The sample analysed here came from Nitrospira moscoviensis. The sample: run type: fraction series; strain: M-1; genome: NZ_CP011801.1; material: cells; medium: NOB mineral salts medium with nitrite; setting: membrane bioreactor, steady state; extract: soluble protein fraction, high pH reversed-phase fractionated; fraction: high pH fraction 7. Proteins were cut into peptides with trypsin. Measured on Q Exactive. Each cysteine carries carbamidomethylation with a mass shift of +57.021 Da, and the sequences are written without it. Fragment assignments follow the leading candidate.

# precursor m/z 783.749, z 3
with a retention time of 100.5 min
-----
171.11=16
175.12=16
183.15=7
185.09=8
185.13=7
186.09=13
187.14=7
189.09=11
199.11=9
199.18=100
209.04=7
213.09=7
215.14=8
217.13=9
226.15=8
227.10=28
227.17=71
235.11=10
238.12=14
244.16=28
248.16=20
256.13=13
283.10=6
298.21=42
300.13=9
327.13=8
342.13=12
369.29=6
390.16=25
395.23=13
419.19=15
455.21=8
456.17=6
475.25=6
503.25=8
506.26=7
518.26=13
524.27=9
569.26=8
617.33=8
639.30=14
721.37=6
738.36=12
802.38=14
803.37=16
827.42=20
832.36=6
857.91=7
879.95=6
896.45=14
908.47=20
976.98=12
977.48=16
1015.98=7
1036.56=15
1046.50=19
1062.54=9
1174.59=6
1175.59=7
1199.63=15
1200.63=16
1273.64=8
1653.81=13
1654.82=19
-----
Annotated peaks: 171.11 = int AV, 185.09 = int PD-CO, 185.13 = int IA, 186.09 = int GQ, 199.18 = a2, 213.09 = int PD, 227.17 = b2, 248.16 = y2, 298.21 = b3, 300.13 = int GQN, 327.13 = int NPD, 342.13 = int PDE, 395.23 = y3, 455.21 = int PDEI, 456.17 = int NPDE, 506.26 = y4-H2O, 524.27 = y4, 639.30 = y5, 721.37 = b13(2+), 738.36 = y6, 827.42 = y14(2+), 908.47 = b9, 976.98 = y17(2+), 977.48 = y17(2+) 13C, 1036.56 = y9, 1199.63 = y10, 1200.63 = y10 13C, 1653.81 = y14, 1654.82 = y14 13C
Call: LIAVGQNPDEIYKGLVDEFTK
Certainty: 99%
Mods: none; Formula: C107H169N25O34; Share of listed intensity explained: 58%; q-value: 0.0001; Observed mass: 2348.225 Da